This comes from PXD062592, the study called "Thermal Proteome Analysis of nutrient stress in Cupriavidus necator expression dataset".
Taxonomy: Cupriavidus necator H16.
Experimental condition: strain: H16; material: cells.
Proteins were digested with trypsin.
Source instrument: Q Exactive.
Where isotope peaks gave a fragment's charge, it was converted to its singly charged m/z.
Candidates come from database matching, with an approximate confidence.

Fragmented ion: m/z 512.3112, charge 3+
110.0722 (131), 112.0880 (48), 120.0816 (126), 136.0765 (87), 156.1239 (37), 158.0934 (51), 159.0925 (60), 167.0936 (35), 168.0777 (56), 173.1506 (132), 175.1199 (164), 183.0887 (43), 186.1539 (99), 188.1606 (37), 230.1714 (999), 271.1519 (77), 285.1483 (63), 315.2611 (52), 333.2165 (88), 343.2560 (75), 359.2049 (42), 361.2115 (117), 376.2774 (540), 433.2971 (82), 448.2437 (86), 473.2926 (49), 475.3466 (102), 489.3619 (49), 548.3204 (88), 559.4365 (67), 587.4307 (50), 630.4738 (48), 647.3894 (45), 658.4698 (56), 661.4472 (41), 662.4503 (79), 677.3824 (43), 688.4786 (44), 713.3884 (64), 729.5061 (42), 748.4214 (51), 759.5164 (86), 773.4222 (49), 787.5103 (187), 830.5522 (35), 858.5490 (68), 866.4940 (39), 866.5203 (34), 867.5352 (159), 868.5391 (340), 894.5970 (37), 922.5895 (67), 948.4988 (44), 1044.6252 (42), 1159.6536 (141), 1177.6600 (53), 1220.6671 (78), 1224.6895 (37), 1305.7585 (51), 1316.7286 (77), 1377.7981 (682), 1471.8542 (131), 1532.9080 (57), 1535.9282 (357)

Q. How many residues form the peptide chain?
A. 7 residues long.

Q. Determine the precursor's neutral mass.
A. By the relation M = (m/z − 1.00728) × 3, M is 1533.912 Da.

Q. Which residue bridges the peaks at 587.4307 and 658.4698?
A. The spacing of 71.0391 matches alanine (A), whose residue mass is 71.0371.

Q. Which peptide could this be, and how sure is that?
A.
#1 (+229.16)-K(+229.16)AEAWDK(+229.16) 0.99

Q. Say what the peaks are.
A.
- 376.2774: y1+
- 677.3824: y3+
- 748.4214: y4+
- 948.4988: y6+
- 587.4307: b1+
- 658.4698: b2+
- 787.5103: b3+
- 858.5490: b4+
- 1044.6252: b5+
- 1159.6536: b6+
- 473.2926: y2-H2O+
- 559.4365: a1+
- 630.4738: a2+
- 759.5164: a3+
- 830.5522: a4+
- 159.0925: immonium W
- 230.1714: intact tag

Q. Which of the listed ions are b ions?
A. b1, b2, b3, b4, b5 and b6.

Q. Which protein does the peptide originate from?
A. DUF3106 domain-containing protein (H16_A1032, Q0KCU7), residues 138 to 144.

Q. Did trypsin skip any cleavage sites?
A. Number missed: 1, directly after K1.

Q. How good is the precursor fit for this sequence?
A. The m/z calculates to 512.3114, so the error is -0.4 ppm.